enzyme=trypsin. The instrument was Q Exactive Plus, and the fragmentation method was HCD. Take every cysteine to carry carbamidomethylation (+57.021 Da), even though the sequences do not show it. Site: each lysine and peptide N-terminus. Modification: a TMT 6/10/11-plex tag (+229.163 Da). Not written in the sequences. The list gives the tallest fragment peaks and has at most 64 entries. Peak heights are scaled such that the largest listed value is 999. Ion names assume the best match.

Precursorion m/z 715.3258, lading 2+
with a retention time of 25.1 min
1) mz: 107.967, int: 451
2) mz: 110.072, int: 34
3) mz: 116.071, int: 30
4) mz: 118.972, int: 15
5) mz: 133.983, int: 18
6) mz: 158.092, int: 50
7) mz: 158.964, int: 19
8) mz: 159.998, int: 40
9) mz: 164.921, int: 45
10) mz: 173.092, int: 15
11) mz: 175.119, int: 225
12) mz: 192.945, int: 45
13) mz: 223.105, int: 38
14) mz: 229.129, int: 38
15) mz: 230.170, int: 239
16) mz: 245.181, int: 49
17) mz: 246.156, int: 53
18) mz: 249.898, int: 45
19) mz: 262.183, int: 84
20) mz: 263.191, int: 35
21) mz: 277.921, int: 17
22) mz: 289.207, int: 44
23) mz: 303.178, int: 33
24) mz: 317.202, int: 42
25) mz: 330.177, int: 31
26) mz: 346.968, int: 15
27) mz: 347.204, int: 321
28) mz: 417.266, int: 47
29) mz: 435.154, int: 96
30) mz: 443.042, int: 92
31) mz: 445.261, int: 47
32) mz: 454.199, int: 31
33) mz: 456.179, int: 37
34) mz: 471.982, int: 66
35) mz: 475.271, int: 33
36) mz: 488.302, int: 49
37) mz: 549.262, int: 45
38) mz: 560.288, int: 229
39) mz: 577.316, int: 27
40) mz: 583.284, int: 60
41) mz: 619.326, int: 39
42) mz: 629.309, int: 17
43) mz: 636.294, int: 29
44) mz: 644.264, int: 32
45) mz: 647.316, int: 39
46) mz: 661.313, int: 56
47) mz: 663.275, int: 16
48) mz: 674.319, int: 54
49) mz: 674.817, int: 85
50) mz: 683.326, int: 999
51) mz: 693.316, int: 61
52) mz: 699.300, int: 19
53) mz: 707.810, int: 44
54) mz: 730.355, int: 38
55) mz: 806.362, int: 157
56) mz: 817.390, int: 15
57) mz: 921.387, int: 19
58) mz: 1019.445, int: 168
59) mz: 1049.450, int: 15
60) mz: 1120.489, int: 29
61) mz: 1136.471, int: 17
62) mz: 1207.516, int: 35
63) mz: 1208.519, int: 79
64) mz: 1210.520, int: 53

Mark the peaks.
175.119 = y1 +R; 246.156 = y2 +A; 347.204 = y3 +T; 549.262 = y5 +SD; 636.294 = y6 +S; 317.202 = b1 +S; 445.261 = b2 +Q; 560.288 = b3 +D; 647.316 = b4 +S; 158.092 = y1-NH3; 229.129 = y2-NH3; 330.177 = y3-NH3; 806.362 = y8-CH4SO; 921.387 = y9-CH4SO; 1049.450 = y10-CH4SO; 629.309 = b4-H2O; 730.355 = b5-CH4SO; 817.390 = b6-CH4SO; 1019.445 = b8-CH4SO; 1120.489 = b9-CH4SO; 289.207 = a1; 417.266 = a2; 619.326 = a4; 683.326 = precursor-CH4SO²⁺; 230.170 = whole tag

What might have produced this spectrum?
SQDSM[+15.9949]SSDTAR
Confidence in the match: 0.99
Also possible: none

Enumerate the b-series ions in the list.
b1, b2, b3 and b4.

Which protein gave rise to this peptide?
DNA replication licensing factor MCM3 (Mcm3, P25206), residues 599 to 609.

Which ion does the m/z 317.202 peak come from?
The signal at m/z 317.202 corresponds to b1, namely the first residue (S), charge 1+.